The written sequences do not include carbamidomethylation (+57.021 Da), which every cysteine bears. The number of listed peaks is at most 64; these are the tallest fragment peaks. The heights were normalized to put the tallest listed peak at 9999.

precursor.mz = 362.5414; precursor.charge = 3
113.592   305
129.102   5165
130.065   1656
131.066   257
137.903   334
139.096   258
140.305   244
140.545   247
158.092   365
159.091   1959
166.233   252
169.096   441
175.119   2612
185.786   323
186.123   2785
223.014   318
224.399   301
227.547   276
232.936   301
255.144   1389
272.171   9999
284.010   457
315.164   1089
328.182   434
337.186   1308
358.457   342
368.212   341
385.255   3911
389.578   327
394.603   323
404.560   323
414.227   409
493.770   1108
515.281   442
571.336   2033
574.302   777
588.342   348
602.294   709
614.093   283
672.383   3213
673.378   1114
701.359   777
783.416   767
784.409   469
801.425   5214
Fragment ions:
175.119: y1 +R
272.171: y2 +P
385.255: y3 +L
571.336: y4 +W
672.383: y5 +T
801.425: y6 +E
493.770: y8++ +GK
515.281: b5
701.359: b6 +W
158.092: y1-NH3
255.144: y2-NH3
328.182: y5-NH3++
783.416: y6-H2O
129.102: a2
186.123: int GK
315.164: int GKE
159.091: imm(W)
Sequence: VGKETWLPR
Confidence in the match: confident, 99%
Not ruled out: nothing close
Modified residues: none
Elemental formula: C50H80N14O13
Theoretical neutral mass: 1084.6029 Da
Precursor mass error: -0.5 ppm
Share of listed intensity explained: 77%
Backbone bonds with an ion: 7 of 8
Protein match: NEDD4-like E3 ubiquitin-protein ligase WWP2 (WWP2, O00308)
Protein positions: 826-834
Taxon: Homo sapiens
Neutral mass: 1084.602 Da
Stretches of unproven order: G2-K3

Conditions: The origin of the sample is Homo sapiens. Cleavage enzyme: trypsin. These are HCD spectra.